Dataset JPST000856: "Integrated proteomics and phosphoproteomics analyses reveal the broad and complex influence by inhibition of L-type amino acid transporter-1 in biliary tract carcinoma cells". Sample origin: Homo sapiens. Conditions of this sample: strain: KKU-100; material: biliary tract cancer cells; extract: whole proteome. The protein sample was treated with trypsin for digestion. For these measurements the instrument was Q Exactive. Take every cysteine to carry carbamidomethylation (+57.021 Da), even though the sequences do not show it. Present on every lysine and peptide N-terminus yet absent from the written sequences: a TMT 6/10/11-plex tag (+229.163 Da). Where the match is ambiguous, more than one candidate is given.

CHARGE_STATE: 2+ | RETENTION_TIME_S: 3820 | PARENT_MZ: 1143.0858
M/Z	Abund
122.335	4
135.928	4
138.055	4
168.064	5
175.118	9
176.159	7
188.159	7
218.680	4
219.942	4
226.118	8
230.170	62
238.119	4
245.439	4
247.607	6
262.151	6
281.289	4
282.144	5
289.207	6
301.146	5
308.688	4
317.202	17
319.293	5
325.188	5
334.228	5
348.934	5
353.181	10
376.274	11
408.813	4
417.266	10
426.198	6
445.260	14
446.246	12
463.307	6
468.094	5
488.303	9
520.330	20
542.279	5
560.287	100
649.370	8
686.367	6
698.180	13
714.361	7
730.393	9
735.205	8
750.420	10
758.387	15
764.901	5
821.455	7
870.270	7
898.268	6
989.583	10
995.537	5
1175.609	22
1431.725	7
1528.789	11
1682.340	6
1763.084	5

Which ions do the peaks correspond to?
226.118 is internal-PQ, 230.170 is whole tag, 282.144 is internal-PPS, 289.207 is a1, 317.202 is b1, 353.181 is internal-PPSA, 376.274 is y1, 417.266 is a2, 426.198 is internal-APQE, 445.260 is b2, 463.307 is y2, 520.330 is y3, 542.279 is b3-H2O, 560.287 is b3, 649.370 is y4, 730.393 is a5, 750.420 is y5, 758.387 is b5, 821.455 is y6, 1175.609 is y9

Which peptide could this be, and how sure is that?
* SQDPTPPSAPQEATEGSK (0.99)

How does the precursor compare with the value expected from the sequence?
Referenced to the computed m/z of 1143.0867, the error is -0.8 ppm.

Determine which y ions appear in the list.
y1, y2, y3, y4, y5, y6 and y9.